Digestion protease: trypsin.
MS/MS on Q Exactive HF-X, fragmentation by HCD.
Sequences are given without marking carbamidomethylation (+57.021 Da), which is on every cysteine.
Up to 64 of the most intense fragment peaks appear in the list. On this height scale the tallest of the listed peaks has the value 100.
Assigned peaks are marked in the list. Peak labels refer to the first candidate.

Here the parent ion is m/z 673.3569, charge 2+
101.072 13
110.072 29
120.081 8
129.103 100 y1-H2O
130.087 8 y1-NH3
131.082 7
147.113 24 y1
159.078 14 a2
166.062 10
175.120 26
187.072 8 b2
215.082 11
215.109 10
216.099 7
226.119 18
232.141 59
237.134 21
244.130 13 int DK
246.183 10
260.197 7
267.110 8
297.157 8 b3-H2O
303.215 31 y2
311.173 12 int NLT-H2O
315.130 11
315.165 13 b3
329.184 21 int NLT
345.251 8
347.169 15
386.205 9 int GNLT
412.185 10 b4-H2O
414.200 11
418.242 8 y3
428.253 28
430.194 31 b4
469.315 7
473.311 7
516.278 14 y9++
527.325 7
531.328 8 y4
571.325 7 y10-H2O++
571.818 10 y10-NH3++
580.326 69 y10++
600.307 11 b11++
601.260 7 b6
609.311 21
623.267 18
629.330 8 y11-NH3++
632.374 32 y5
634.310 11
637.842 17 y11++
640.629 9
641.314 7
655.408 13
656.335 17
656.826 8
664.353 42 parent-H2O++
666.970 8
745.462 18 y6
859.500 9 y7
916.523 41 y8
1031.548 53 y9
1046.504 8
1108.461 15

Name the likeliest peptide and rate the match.
ADKDGNLTLDRK
Certainty: 99%